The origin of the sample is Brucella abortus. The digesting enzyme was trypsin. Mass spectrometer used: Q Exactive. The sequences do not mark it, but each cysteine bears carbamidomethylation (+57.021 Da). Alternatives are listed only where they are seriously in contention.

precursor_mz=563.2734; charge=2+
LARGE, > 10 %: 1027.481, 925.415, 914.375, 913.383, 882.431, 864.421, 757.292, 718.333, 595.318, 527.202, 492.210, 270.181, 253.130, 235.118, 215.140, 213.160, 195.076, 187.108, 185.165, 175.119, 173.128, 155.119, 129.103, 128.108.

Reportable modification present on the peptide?
Modifications to report: none.

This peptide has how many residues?
The peptide is 11 residues long.

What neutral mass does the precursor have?
1124.532 Da, obtained as 2 × (m/z − 1.00728).

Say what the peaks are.
185.165 is a2 | 253.130 is y2 | 913.383 is y9 | 235.118 is y2-18 | 213.160 is b2 | 757.292 is y7 | 270.181 is b3 | 527.202 is y5

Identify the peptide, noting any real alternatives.
IVGVETGGCPH (near certain)

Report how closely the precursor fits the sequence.
Computed m/z 563.2715, giving +3.4 ppm error.